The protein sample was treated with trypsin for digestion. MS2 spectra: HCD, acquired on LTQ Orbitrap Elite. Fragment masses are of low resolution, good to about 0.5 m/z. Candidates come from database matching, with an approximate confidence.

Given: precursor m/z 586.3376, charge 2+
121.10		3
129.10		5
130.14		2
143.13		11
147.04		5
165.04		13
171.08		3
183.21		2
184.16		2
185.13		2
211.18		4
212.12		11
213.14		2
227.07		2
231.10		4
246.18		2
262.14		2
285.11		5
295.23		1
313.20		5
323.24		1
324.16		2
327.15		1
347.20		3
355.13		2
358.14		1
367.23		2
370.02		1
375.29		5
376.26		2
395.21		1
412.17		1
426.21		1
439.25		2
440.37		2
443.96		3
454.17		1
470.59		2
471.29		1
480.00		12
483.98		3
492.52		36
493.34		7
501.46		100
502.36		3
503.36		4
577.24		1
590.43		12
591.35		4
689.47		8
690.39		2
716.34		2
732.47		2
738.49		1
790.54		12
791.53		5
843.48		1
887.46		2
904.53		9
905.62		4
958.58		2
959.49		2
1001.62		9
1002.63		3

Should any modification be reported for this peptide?
No.

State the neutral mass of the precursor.
1170.661 Da, which is the difference m/z − 1.00728 multiplied by 2.

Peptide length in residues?
Its length is 12 residues.

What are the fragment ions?
147.04: y1
347.20: y3
503.36: y5
590.43: y6
689.47: y7
790.54: y8
904.53: y9
1001.62: y10
501.46: y10^2
171.08: b2
129.10: y1-18
492.52: y10-18^2
143.13: a2
591.35: y6 iso1
690.39: y7 iso1
791.53: y8 iso1
905.62: y9 iso1
1002.63: y10 iso1

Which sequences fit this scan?
GLPNTVSGVTVK (very strong, 99%)

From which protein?
Peptidase S1 and S6 chymotrypsin/Hap (Ccel_1938, B8I3E3, Ruminiclostridium cellulolyticum), residues 300 to 311.

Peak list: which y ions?
y1, y3, y5, y6, y7, y8, y9 and y10.

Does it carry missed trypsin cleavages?
It has none.